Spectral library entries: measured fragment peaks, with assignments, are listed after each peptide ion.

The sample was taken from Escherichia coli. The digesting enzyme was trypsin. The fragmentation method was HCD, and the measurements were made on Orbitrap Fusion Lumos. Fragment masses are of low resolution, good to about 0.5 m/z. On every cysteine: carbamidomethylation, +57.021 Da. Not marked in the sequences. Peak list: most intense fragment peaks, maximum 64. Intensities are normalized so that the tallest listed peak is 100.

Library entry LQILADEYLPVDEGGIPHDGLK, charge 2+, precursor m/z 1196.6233
129.11/7 [y_1-H2O]
131.17/9
136.09/10 [Y immonium]
147.23/4 [y_1]
166.08/4
169.17/3
199.15/5
214.25/5 [a_2]
225.14/8 [b_2-NH3]
227.22/6
235.13/11
242.17/68 [b_2]
243.09/5
245.08/6
293.14/4
298.31/5
300.22/7 [y_3-NH3]
310.21/6
312.12/5
313.19/5
316.21/5
317.33/7 [y_3]
338.27/10 [b_3-NH3]
350.20/13
355.21/27 [b_3]
356.23/4 [b_3 M+1]
406.21/4
407.23/7
408.20/8
409.25/3
411.24/4
413.28/6
423.28/4
426.29/9
429.21/6
432.24/15 [y_4]
433.24/6
441.24/4
451.25/5 [b_4-NH3]
468.37/4 [b_4]
472.27/4
473.27/4
479.26/4
492.28/9
520.28/16
521.27/6
538.32/7
539.43/4 [b_5]
547.27/4
555.28/6
569.40/8 [y_5]
592.30/6
640.38/7
648.40/11 [y_6-H2O]
666.39/100 [y_6]
667.35/20 [y_6 M+1]
668.28/9
705.44/5
762.48/4 [y_7-NH3]
893.54/8 [y_9]
1017.55/7
1022.59/8 [y_10]
1333.75/19 [y_13]
1334.72/9 [y_13 M+1]
Certainty: high